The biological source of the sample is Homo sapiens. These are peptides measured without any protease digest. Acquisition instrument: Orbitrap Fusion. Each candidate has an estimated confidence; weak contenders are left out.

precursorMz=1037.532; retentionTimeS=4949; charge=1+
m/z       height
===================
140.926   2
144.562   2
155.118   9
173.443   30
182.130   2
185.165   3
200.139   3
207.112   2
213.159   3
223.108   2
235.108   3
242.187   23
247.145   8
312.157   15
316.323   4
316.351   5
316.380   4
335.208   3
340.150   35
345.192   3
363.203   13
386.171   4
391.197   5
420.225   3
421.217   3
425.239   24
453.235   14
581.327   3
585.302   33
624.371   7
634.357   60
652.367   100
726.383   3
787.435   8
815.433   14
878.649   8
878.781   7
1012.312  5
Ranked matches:
* [Gln->pyro-Glu]-QEVIKAYGF (99%)
Mods: cyclisation to pyroglutamate on the N-terminus
Molecular formula: C50H72N10O14
Monoisotopic mass: 1036.5229 Da
Explained intensity: 78%
Backbone bonds with an ion: 5 of 8
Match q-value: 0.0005
Protein match: Protein C10 (C12orf57, Q99622)
Species: Homo sapiens
Neutral mass: 1036.525 Da
Residues the ladder does not order: Q1-V3, G8-F9
Ions assigned: 223.108 = y2, 386.171 = y3, 585.302 = y5, 340.150 = b3, 453.235 = b4, 581.327 = b5, 652.367 = b6, 815.433 = b7, 634.357 = b6-H2O, 312.157 = a3, 425.239 = a4, 624.371 = a6, 787.435 = a7, 185.165 = int(VI-CO), 200.139 = int(KA), 207.112 = int(AY-CO), 213.159 = int(VI), 235.108 = int(AY), 242.187 = int(IK), 363.203 = int(KAY), 420.225 = int(KAYG)